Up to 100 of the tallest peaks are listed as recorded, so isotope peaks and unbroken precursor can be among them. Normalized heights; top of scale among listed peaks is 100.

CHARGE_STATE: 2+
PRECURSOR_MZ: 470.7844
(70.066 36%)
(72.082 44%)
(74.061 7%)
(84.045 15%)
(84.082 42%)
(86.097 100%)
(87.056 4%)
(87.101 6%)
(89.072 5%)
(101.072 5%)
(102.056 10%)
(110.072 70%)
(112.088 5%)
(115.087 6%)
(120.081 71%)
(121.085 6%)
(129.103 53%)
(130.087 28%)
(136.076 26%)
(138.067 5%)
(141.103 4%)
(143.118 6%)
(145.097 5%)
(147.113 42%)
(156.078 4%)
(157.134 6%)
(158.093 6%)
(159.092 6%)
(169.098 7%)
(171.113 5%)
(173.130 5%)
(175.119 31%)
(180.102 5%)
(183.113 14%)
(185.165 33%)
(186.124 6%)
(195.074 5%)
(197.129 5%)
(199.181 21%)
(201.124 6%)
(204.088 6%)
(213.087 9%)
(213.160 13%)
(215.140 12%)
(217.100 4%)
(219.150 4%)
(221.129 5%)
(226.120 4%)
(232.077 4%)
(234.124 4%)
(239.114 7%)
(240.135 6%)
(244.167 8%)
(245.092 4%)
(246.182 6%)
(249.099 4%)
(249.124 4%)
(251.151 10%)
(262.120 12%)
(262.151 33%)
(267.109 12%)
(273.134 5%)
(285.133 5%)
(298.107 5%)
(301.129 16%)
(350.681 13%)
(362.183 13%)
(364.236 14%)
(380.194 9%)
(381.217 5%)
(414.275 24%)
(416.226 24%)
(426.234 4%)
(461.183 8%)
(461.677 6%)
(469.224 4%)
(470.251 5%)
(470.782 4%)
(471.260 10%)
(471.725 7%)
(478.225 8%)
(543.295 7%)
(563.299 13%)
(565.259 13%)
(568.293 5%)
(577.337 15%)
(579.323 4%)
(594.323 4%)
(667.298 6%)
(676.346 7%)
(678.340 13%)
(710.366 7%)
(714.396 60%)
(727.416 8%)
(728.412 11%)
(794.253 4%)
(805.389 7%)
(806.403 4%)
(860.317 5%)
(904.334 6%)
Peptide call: LLHYPAVK (confidence 98%)
Chemical formula: C46H73N11O10
Monoisotopic mass: 939.5542 Da
Precursor error: +0.1 ppm
Intensity explained: 45%
Bond coverage: 5 of 7
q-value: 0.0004
Protein match: Fe2OG dioxygenase domain-containing protein (SMACR_02180, A0A8S8ZYS7)
Position in protein: 191-198
Order not shown by the fragments: P5-A6
Peaks accounted for: 70.07 -> imm. P, 72.08 -> imm. V, 84.08 -> imm. K-17, 86.10 -> imm. L/I, 87.10 -> imm. L/I+i, 110.07 -> imm. H, 129.10 -> y1-18, 130.09 -> y1-17, 136.08 -> imm. Y, 147.11 -> y1, 199.18 -> a2, 246.18 -> y2, 364.24 -> b3, 414.28 -> y4, 469.22 -> internal HYPA, 577.34 -> y5, 714.40 -> y6

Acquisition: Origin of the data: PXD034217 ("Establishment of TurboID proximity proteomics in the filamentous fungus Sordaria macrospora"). The sample was taken from Sordaria macrospora. Sample conditions: material: mycelium; medium: Sordaria Westergaard's medium with 50 nM biotin and 40 mg/L arginine; time: 4 days growth; treatment: biotin boost 10 µM, 30 min; extract: biotin affinity purification (Strep-Tactin). The sample was digested using trypsin. MS/MS acquired on Q Exactive HF. Peaks come from MaxQuant's processed lists, in which most multiply charged fragments are given as 1+.